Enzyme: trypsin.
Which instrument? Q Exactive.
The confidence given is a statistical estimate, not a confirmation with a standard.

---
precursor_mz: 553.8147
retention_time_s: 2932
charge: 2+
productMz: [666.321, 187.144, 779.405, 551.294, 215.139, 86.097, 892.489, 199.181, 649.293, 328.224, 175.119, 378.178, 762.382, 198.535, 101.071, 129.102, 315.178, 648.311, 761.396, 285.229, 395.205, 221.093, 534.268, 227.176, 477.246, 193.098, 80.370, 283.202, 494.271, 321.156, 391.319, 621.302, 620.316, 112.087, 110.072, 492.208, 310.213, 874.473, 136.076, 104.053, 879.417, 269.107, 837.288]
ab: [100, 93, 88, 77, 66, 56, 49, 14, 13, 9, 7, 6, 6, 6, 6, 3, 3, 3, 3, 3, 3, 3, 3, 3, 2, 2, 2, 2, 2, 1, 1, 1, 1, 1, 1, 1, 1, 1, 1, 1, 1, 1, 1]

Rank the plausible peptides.
TLIIN[Deamidated]GVGYR (almost certain)

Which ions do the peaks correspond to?
mz,ion
175.119,y1
395.205,y3
494.271,y4
551.294,y5
666.321,y6
779.405,y7
892.489,y8
215.139,b2
328.224,b3
321.156,y2-NH3
378.178,y3-NH3
477.246,y4-NH3
534.268,y5-NH3
649.293,y6-NH3
762.382,y7-NH3
310.213,b3-H2O
187.144,a2
193.098,int GY-CO
199.181,int LI-CO
221.093,int GY
227.176,int LI
86.097,immonium L/I
112.087,immonium R-NH3
136.076,immonium Y